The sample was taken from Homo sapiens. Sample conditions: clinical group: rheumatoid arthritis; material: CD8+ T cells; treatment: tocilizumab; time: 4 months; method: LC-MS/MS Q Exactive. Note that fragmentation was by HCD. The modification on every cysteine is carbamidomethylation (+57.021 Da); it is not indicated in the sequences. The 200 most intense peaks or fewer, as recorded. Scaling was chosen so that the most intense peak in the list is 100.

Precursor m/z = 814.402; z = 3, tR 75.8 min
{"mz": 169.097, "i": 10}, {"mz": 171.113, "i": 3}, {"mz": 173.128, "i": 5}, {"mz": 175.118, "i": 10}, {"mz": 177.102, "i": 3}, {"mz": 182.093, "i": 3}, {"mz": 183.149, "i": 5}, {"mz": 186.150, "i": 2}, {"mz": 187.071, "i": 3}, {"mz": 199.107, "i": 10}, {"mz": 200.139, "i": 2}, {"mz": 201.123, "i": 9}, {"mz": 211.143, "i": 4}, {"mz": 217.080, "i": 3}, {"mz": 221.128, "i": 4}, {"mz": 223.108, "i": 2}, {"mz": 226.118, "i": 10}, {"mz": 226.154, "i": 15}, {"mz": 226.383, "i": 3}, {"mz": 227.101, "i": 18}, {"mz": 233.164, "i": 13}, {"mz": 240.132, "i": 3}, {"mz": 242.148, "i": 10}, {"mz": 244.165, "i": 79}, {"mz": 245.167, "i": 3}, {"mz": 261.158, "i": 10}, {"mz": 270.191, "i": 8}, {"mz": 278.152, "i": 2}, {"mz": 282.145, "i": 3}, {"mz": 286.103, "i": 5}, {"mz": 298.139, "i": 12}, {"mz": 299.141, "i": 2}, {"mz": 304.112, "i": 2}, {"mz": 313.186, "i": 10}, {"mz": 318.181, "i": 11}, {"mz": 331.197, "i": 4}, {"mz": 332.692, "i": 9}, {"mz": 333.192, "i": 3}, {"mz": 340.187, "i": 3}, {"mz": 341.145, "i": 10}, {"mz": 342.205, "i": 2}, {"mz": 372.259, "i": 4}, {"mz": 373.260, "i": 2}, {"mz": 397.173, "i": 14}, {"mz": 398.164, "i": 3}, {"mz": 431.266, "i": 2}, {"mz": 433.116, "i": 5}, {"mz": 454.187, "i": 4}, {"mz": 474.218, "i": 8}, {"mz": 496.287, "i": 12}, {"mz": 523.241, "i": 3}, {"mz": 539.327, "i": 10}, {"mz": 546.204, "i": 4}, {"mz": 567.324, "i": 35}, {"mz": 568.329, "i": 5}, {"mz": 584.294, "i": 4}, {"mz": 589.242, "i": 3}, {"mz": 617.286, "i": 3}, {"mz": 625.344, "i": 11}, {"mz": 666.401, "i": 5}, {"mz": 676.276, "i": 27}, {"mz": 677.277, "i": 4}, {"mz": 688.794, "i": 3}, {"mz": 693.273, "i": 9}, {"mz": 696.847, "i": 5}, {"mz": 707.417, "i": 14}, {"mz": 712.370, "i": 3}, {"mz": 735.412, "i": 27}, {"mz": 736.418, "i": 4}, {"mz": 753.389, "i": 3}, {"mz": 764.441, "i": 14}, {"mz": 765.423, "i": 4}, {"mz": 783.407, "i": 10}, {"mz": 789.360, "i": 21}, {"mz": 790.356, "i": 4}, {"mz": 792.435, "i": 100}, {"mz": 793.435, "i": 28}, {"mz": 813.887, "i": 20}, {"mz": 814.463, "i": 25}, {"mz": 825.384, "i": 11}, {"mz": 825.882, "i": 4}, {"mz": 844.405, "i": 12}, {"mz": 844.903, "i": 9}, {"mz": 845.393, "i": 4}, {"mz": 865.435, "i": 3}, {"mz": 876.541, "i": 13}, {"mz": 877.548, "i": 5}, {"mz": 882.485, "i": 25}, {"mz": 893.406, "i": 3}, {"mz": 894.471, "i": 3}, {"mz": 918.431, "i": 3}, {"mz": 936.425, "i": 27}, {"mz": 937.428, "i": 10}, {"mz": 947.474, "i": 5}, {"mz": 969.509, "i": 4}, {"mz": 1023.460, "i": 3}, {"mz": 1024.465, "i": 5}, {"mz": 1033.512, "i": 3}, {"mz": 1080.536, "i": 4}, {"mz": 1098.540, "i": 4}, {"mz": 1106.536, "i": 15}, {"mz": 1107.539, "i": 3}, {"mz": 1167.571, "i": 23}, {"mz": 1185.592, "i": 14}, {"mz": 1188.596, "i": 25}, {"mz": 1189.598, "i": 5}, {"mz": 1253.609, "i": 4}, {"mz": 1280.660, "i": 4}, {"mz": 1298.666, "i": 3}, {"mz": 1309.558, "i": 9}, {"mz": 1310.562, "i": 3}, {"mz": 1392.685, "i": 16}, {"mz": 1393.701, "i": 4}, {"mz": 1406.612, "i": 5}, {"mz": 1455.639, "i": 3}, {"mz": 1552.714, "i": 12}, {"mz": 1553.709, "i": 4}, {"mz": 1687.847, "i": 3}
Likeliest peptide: RIPEAPAGPPSDFGLFLSDDDPK (confidence 99%)
Formula: C110H165N27O36
Theoretical neutral mass: 2440.1911 Da
Explained intensity: 67%
Backbone bonds with an ion: 16 of 22
Source protein: Talin-1 (TLN1, Q9Y490)
Organism: Homo sapiens
Observed mass: 2440.184 Da
Order taken from the database: R1-I2, P3-E4, P10-D12, P22-K23
What each peak is: 244.165 -> y2 +PK, 474.218 -> y4 +DD, 589.242 -> y5 +D, 676.276 -> y6 +S, 789.360 -> y7 +L, 936.425 -> y8 +F, 1106.536 -> y10 +GL, 1253.609 -> y11 +F, 1552.714 -> y14 +PSD, 825.384 -> y15^2 +P, 270.191 -> b2 +RI, 496.287 -> b4 +PE, 567.324 -> b5 +A, 332.692 -> b6^2 +P, 735.412 -> b7 +A, 792.435 -> b8 +G, 1188.596 -> b12, 1392.685 -> b14 +FG, 696.847 -> b14^2, 753.389 -> b15^2 +L, 226.154 -> y2-H2O, 175.118 -> b3-H2O^2, 240.132 -> b4-NH3^2, 969.509 -> b10-NH3, 539.327 -> a5, 707.417 -> a7, 764.441 -> a8, 169.097 -> internal AP, 171.113 -> internal GL, 173.128 -> internal LS-CO, 183.149 -> internal IP-CO, 199.107 -> internal PE-CO, 201.123 -> internal LS, 211.143 -> internal IP, 226.118 -> internal PAG, 227.101 -> internal PE, 233.164 -> internal LF-CO, 261.158 -> internal LF, 282.145 -> internal PPS, 298.139 -> internal PEA, 318.181 -> internal FGL, 340.187 -> internal IPE, 397.173 -> internal PPSD, 431.266 -> internal GLFL, 433.116 -> internal SDDD, 245.167 -> y2 iso1, 299.141 -> internal PEA iso1, 333.192 -> b6^2 iso1, 568.329 -> b5 iso1, 677.277 -> y6 iso1, 736.418 -> b7 iso1, 790.356 -> y7 iso1, 793.435 -> b8 iso1, 825.882 -> y15^2 iso1, 937.428 -> y8 iso1, 1107.539 -> y10 iso1, 1189.598 -> b12 iso1, 1553.709 -> y14 iso1